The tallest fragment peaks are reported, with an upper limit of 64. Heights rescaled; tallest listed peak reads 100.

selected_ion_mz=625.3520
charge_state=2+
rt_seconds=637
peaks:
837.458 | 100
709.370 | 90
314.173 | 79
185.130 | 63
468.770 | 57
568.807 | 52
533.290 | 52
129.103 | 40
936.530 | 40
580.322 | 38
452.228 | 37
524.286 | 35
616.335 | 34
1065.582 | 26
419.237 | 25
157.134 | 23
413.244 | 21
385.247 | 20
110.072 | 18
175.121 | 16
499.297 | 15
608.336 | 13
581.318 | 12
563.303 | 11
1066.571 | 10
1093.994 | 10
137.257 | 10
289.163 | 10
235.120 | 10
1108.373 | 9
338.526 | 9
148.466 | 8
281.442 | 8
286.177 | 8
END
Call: LAEVKEKYGGR [0.99]
Modifications: none | Bond coverage: 9 of 10 | Observed mass: 1248.689 Da | Order taken from the database: none
Labelled peaks: 837.458 is y7; 709.370 is y6; 314.173 is b3; 185.130 is b2; 468.770 is y8++; 568.807 is y10++; 533.290 is y9++; 936.530 is y8; 580.322 is y5; 452.228 is y4; 524.286 is y9-H2O++; 616.335 is precursor-H2O++; 1065.582 is y9; 419.237 is y7++; 157.134 is a2; 413.244 is b4; 385.247 is a4; 175.121 is y1; 563.303 is y5-NH3; 289.163 is y3; 286.177 is a3

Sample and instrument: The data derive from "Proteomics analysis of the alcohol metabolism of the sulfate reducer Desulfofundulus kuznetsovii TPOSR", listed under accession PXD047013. The biological material was derived from Desulfofundulus sp. TPOSR. Sample conditions: strain: TPOSR (DSM 110707); genome: GCF_011393055.1; material: cells; treatment: lactate (20 mM) as electron donor; time: mid-exponential phase. Proteins were subjected to digestion with trypsin. Instrument: Orbitrap Exploris 480; fragmentation: HCD.